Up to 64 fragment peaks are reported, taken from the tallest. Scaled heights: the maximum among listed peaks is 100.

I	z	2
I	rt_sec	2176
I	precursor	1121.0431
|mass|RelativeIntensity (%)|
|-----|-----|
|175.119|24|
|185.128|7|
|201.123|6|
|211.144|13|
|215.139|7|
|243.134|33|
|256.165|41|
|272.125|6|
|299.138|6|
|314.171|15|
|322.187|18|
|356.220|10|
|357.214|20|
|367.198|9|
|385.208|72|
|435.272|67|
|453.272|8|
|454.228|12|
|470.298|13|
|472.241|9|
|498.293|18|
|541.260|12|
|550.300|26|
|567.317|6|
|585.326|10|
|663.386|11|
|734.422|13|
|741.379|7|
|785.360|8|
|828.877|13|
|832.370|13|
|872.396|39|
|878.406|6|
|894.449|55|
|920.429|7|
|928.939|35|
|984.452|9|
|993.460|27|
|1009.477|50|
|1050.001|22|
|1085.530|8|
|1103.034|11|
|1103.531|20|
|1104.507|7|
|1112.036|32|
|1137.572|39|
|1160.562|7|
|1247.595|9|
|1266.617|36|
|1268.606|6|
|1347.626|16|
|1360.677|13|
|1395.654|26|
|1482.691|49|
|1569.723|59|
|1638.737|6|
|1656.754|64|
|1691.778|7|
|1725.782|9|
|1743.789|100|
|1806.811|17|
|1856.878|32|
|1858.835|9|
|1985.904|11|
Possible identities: unassigned
Neutral mass: 2240.072 Da

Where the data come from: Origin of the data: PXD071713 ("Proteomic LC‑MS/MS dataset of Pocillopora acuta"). The biological source of the sample is Pocillopora acuta. The sample: material: whole larvae (pool of 10); time: planula larva. Digestion of the proteins employed trypsin. Mass spectrometer: Q Exactive HF. Fragmentation method: HCD.